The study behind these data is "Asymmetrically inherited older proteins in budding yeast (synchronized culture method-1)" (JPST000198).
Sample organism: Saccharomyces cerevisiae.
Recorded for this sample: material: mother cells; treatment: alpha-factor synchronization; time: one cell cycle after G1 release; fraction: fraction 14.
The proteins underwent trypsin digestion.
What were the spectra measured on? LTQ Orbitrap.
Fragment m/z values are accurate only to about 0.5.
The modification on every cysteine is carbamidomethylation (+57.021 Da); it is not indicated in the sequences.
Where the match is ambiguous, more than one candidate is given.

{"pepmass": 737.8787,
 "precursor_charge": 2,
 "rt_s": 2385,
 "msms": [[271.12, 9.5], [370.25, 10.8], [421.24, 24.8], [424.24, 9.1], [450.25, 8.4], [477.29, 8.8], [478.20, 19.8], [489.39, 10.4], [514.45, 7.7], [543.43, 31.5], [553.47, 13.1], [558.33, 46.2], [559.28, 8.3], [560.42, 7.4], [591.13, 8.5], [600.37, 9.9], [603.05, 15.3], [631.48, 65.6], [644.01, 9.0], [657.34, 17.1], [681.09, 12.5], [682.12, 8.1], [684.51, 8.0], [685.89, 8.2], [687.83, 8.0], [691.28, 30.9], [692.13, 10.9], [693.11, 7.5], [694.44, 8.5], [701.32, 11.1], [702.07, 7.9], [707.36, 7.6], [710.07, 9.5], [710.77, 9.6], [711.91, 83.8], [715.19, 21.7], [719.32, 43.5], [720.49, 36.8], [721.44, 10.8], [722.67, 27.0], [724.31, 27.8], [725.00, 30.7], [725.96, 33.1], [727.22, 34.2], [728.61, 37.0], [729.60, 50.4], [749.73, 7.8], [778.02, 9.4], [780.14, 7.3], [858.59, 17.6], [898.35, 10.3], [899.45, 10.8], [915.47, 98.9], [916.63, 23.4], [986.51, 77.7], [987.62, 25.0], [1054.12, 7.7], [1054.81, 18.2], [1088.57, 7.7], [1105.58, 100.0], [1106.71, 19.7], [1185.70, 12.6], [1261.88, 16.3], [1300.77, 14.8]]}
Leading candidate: unidentified
Precursor neutral mass: 1473.743 Da